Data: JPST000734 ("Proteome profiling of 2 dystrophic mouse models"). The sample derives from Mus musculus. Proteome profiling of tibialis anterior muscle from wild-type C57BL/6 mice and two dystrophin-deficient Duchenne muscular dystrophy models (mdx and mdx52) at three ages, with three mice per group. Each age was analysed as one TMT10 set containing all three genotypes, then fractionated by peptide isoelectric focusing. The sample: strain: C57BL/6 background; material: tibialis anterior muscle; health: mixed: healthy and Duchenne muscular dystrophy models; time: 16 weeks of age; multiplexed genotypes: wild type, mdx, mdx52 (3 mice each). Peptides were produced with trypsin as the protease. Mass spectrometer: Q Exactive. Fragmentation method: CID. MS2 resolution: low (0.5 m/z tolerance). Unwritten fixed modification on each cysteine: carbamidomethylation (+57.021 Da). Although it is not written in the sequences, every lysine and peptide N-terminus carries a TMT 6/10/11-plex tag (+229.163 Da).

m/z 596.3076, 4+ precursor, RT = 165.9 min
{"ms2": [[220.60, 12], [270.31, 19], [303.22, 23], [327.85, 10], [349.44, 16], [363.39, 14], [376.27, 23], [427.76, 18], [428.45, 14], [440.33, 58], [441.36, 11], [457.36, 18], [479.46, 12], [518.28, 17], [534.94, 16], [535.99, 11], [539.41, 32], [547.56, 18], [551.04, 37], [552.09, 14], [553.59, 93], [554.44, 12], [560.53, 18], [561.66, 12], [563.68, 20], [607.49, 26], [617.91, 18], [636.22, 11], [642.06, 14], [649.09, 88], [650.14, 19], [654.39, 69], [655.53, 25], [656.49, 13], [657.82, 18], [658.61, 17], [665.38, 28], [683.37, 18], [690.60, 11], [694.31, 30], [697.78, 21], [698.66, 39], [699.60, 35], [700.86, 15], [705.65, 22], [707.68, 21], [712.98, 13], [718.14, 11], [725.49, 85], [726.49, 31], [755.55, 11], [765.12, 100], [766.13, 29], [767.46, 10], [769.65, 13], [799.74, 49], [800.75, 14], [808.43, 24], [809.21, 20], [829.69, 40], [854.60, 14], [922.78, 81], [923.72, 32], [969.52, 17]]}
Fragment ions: 270.31 [y5(2+)] | 303.22 [y3] | 327.85 [y6(2+)] | 363.39 [b4(2+)] | 427.76 [y8(2+)] | 440.33 [y4] | 441.36 [y4 M+1] | 457.36 [b2] | 534.94 [y10(2+)] | 539.41 [y5] | 551.04 [b7(2+)] | 553.59 [y15(3+)] | 607.49 [b8(2+)] | 642.06 [y12(2+)] | 649.09 [b9-H2O(2+)] | 654.39 [y6] | 655.53 [y6 M+1] | 657.82 [b9(2+)] | 707.68 [b10(2+)] | 725.49 [b4] | 726.49 [b4 M+1] | 765.12 [b11(2+)] | 767.46 [y7] | 808.43 [b12(2+)] | 829.69 [y15(2+)] | 854.60 [y8] | 922.78 [b14(2+)] | 969.52 [y9]
Candidates:
1. LNMHPYDLTVDSLDVHAGR (confident, 99%)
Molecular formula: C101[13C]4H165N28[15N]O32S; Theoretical neutral mass: 2381.2001 Da; Explained intensity: 60%; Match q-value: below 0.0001; From protein: AMP deaminase 1 (Ampd1, Q3V1D3); Location: 346-364; Precursor neutral mass: 2381.201 Da